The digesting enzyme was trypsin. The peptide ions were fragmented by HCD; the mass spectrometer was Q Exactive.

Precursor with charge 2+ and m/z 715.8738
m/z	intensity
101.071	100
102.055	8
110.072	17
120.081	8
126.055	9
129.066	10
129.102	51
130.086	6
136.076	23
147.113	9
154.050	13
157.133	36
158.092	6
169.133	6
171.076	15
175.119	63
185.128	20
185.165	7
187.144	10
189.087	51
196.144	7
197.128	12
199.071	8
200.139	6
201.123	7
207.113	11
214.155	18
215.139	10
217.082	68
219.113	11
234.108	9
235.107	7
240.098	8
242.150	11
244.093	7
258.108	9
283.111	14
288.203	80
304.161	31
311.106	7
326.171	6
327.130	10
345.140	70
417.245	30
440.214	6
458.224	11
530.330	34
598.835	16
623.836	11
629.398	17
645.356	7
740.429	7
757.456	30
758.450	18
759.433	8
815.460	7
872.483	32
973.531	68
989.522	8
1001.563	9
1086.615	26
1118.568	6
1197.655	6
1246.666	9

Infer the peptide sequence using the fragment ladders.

The neutral mass is 1429.733 Da for the 2+ precursor at m/z 715.8738.

y series, read from the C-terminus, beginning at water plus a proton (19.018):
y1 175.119: +156.101 = R
y2 304.161: +129.042 = E
y3 417.245: +113.084 = L/I
y4 530.330: +113.085 = L/I
y5 629.398: +99.068 = V
y6 757.456: +128.058 = Q
y7 872.483: +115.027 = D
y8 973.531: +101.048 = T
y9 1086.615: +113.084 = L/I
From the last y ion to the intact peptide (MH+): 344.13 = an unresolved gap

b series, N-terminal end first, starting from the mass of a proton (1.007):
b2 217.082: +216.075 = a gap that could be D + T, or E + S
b3 345.140: +128.058 = Q
b4 458.224: +113.084 = L/I

What the steps support is <gap 216.075>QLTDQVLLER; they leave the rest open. Leu and Ile weigh the same, so both are written L.

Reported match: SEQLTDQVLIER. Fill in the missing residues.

SE accounts for the 216.075 gap (calc. 216.075).
The whole peptide comes to 1429.741 Da, against 1429.733 measured.

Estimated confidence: probable
Identified fragments:
imm Q: 101.071
imm E: 102.055
y1-17: 158.092
y1: 175.119
int. LT-28: 187.144
a2: 189.087
int. LT-18: 197.128
b2-18: 199.071
int. QL-28: 214.155
int. LT: 215.139
b2: 217.082
int. EQ-18: 240.098
int. QL: 242.150
int. DQ: 244.093
int. EQ: 258.108
y2: 304.161
b3-18: 327.130
b3: 345.140
y3: 417.245
b4-18: 440.214
b4: 458.224
y4: 530.330
y10-18^2+: 598.835
y5: 629.398
y6-17: 740.429
y6: 757.456
y7: 872.483
y8: 973.531
y9: 1086.615
y10-17: 1197.655